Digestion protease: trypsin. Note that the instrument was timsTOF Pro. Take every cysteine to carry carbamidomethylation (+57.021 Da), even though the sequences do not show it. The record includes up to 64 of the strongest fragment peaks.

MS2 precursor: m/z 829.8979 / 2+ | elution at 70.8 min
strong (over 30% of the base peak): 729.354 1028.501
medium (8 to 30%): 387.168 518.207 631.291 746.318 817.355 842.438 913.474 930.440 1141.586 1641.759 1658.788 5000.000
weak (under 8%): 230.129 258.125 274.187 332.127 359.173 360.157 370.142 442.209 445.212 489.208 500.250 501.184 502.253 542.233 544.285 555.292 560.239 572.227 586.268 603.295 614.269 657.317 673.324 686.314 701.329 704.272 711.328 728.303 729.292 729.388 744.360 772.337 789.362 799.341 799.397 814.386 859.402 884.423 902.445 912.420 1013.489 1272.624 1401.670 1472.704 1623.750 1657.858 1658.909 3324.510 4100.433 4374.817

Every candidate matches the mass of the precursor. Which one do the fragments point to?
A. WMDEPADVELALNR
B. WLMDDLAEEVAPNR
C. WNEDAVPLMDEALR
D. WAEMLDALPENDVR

Candidate D. Series b and y, matched ions: 1 for A, 1 for B, 1 for C and 16 for D.

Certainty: 99%
Peak identities: y(2) (274.187); y(6) (729.354); y(7) (842.438); y(8) (913.474); y(9) (1028.501); y(10) (1141.586); y(11) (1272.624); y(12) (1401.670); y(13) (1472.704); b(2) (258.125); b(3) (387.168); b(4) (518.207); b(5) (631.291); b(6) (746.318); b(7) (817.355); b(8) (930.440); b(6)-H2O (728.303); b(7)-H2O (799.341); a(2) (230.129); a(3) (359.173); a(5) (603.295); a(7) (789.362); a(8) (902.445); p (1658.788); int. AEM (332.127); int. MLD (360.157); int. AEML (445.212)